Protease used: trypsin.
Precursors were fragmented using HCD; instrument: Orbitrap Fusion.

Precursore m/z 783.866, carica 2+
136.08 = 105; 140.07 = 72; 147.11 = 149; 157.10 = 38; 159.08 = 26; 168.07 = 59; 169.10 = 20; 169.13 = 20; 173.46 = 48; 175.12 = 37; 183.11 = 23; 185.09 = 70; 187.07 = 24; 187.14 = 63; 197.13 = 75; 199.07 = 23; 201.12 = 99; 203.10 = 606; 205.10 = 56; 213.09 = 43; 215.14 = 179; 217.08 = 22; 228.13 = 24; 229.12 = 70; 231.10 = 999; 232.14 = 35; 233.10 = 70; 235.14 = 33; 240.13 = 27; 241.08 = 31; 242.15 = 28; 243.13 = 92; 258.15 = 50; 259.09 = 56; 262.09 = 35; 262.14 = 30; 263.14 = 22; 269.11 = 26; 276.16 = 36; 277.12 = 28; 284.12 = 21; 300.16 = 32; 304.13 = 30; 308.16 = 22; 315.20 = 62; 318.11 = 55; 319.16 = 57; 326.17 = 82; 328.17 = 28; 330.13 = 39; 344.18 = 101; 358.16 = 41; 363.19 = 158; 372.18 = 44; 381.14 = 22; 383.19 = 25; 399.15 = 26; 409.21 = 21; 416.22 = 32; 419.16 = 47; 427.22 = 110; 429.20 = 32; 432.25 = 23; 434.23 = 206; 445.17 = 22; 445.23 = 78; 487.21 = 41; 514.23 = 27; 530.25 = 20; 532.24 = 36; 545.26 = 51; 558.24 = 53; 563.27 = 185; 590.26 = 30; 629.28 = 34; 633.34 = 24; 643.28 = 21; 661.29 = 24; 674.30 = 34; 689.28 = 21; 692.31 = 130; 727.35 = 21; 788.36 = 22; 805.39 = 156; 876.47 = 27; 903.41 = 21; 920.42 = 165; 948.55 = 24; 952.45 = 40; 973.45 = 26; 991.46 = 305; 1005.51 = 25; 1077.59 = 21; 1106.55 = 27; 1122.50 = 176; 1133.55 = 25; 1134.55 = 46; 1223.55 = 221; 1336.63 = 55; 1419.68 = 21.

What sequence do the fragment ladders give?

For the precursor at m/z 783.866 in charge state 2+, the neutral mass is 1565.717 Da.

y ions in order from the C-terminus, measured from water plus a proton (19.018):
y1 147.11: +128.09 = K
y2 276.16: +129.05 = E
y3 363.19: +87.03 = S
y4 434.23: +71.04 = A
y5 563.27: +129.04 = E
y6 692.31: +129.04 = E
y7 805.39: +113.08 = L/I
y8 920.42: +115.03 = D
y9 991.46: +71.04 = A
y10 1122.50: +131.04 = M
y11 1223.55: +101.05 = T
y12 1336.63: +113.08 = L/I
Intact peptide (MH+) less the final y ion: 230.09 = tentatively E + T, or M + V, order unknown

In the b series, reading runs from the N-terminus and begins at a proton (1.007):
b2 231.10: +230.09 = tentatively E + T, or M + V, order unknown
b3 344.18: +113.08 = L/I
b4 445.23: +101.05 = T

From these steps alone: <230.09>LTMADLEEASEK. L = Leu or Ile.

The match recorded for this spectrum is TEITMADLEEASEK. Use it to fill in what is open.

TE accounts for the 230.09 gap (calc. 230.090).
Its calculated mass is 1565.713 Da, and the precursor gives 1565.717.

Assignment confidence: confident, 99%
Explained peaks: 147.11 y1 | 276.16 y2 | 363.19 y3 | 434.23 y4 | 563.27 y5 | 692.31 y6 | 805.39 y7 | 920.42 y8 | 991.46 y9 | 1122.50 y10 | 1223.55 y11 | 1336.63 y12 | 231.10 b2 | 344.18 b3 | 445.23 b4 | 258.15 y2-H2O | 416.22 y4-H2O | 545.26 y5-H2O | 674.30 y6-H2O | 788.36 y7-NH3 | 973.45 y9-H2O | 213.09 b2-H2O | 326.17 b3-H2O | 427.22 b4-H2O | 203.10 a2 | 159.08 internal AS | 187.07 internal AD | 187.14 internal IT-CO | 197.13 internal IT-H2O | 199.07 internal SE-H2O | 201.12 internal DL-CO | 205.10 internal TM-CO | 215.14 internal IT | 217.08 internal SE | 229.12 internal DL | 233.10 internal TM | 241.08 internal EE-H2O | 243.13 internal EI | 259.09 internal EE | 300.16 internal ADL | 304.13 internal TMA | 318.11 internal MAD | 330.13 internal EEA | 358.16 internal DLE | 372.18 internal LEE | 419.16 internal TMAD | 429.20 internal ADLE | 487.21 internal DLEE